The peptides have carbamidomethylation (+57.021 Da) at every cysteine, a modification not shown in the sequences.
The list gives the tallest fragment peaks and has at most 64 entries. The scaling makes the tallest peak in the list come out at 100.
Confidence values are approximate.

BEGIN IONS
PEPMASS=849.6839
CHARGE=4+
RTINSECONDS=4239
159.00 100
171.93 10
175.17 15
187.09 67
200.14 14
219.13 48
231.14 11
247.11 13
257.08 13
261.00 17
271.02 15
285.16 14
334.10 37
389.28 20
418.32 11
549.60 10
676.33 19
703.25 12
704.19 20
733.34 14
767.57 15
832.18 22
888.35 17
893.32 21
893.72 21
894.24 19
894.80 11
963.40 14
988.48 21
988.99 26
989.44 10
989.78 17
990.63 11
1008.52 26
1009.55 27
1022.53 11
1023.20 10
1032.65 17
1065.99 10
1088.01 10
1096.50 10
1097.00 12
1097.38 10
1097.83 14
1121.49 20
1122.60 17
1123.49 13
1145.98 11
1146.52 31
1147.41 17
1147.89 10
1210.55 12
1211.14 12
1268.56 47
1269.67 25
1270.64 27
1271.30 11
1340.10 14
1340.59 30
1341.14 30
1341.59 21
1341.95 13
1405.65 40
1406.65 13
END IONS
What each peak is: 175.17: y1; 676.33: y6; 733.34: y7; 893.32: y8; 1008.52: y9; 1121.49: y10; 1268.56: y11; 1405.65: y12; 767.57: y13²⁺; 1097.00: y19²⁺; 1146.52: y20²⁺; 1210.55: y21²⁺; 1340.59: y23²⁺; 988.48: y26³⁺; 187.09: b2; 334.10: b3; 257.08: y2-NH3; 159.00: a2; 1122.60: y10 iso1; 1269.67: y11 iso1; 1406.65: y12 iso1
Putative peptide: SVFVGNLPYKVEESAIEKHFLDCGSIMAVR
ID confidence: confident
Mods: only the fixed ones; Elemental formula: C152H239N39O45S2; Monoisotopic mass: 3394.7054 Da; Share of listed intensity explained: 47%; Bonds covered: 16 of 29

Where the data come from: Sample species: Homo sapiens. Sample details: strain: U2OS; material: cell lysate immunoprecipitate; treatment: untreated control; antibody: control IgG; extract: immunoprecipitation, on-bead digestion. The peptides come from proteins digested with trypsin. Spectra from Orbitrap Fusion Lumos, fragmentation method HCD. Fragment masses are of low resolution, good to about 0.5 m/z.